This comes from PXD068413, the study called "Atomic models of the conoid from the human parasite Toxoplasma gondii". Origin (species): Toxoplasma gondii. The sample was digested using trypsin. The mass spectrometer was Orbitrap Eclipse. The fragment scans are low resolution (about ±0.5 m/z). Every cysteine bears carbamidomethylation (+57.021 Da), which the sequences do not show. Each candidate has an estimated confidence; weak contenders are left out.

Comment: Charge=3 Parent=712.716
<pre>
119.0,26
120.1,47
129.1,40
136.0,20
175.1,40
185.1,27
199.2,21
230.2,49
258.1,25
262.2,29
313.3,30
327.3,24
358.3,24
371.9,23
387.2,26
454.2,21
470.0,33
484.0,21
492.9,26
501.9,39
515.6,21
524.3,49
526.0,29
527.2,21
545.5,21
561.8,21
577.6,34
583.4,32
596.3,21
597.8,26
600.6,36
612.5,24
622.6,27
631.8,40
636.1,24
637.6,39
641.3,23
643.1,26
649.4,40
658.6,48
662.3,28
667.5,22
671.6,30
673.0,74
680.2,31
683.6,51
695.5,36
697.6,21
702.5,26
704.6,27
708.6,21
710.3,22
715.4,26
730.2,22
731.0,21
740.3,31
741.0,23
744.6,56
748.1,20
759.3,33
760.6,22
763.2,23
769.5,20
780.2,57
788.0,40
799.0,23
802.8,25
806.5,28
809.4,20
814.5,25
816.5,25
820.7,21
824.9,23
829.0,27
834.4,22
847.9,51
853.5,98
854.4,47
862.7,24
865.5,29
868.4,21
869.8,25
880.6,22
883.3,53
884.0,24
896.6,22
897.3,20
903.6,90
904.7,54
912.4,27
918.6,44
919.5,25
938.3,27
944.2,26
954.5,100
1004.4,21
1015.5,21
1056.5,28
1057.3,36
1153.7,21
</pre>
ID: TQAAATLALAAHLPNQFANGR
ID confidence: confident
Could also be: -
Chemical formula: C93H150N30O28; Monoisotopic mass: 2135.1236 Da; Protein: Helicase associated domain (Ha2) protein (TGME49_318440, A0A125YMN8); Position in protein: 1408-1428; Order not shown by the fragments: T1-Q2, T6-L7, A8-A10, H12-L13, N15-G20
Peak identities: 120.1 = immonium F; 175.1 = y1; 230.2 = b2; 577.6 = y10^2+; 740.3 = y14^2+; 806.5 = y7; 847.9 = y16^2+; 883.3 = y17^2+; 903.6 = y8; 904.7 = y8 isotope; 912.4 = b10; 918.6 = y18^2+; 954.5 = y19^2+; 1153.7 = y10